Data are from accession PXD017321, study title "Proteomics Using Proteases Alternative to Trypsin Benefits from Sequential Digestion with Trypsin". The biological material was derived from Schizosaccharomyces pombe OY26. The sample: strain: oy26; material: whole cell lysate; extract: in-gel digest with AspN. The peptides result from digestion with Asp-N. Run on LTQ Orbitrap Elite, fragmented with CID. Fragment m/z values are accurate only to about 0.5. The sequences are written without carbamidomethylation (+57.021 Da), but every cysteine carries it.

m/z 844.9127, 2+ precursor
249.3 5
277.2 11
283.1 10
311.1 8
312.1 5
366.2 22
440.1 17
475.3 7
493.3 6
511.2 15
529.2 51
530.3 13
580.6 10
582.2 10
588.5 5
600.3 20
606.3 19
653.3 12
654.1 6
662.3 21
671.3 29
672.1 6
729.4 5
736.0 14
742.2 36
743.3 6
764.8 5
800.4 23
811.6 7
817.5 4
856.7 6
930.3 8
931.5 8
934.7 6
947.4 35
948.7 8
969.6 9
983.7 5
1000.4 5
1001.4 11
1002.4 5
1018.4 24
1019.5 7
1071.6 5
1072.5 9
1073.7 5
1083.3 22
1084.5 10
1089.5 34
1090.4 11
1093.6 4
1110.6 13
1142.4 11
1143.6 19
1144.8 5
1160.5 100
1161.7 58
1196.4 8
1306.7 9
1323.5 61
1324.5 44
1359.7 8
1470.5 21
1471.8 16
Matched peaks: y3 = 366.2 | y4 = 529.2 | y5 = 600.3 | y6 = 671.3 | y7 = 742.2 | y9 = 969.6 | y10 = 1083.3 | y11 = 1196.4 | y12 = 1359.7 | b4 = 493.3 | b5 = 606.3 | b8 = 947.4 | b9 = 1018.4 | b10 = 1089.5 | b11 = 1160.5 | b12 = 1323.5 | b13 = 1470.5 | y4-H2O = 511.2 | y5-H2O = 582.2 | y6-H2O = 653.3 | b4-H2O = 475.3 | b7-NH3 = 817.5 | b8-NH3 = 930.3 | b9-H2O = 1000.4 | b9-NH3 = 1001.4 | b10-H2O = 1071.6 | b10-NH3 = 1072.5 | b11-H2O = 1142.4 | b11-NH3 = 1143.6 | y4 13C = 530.3 | y6-H2O 13C = 654.1 | y6 13C = 672.1 | y7 13C = 743.3 | b9-NH3 13C = 1002.4 | b9 13C = 1019.5 | y10 13C = 1084.5 | b10 13C = 1090.4 | b12 13C = 1324.5
Match: DITYLNNLAAAYFEA
ID confidence: very high
Modifications: none; Mass error: +0.9 ppm; Backbone bonds with an ion: 10 of 14; From protein: Heat shock protein sti1 homolog (sti1, Q9USI5); Residues: 297-311; Measured neutral mass: 1687.811 Da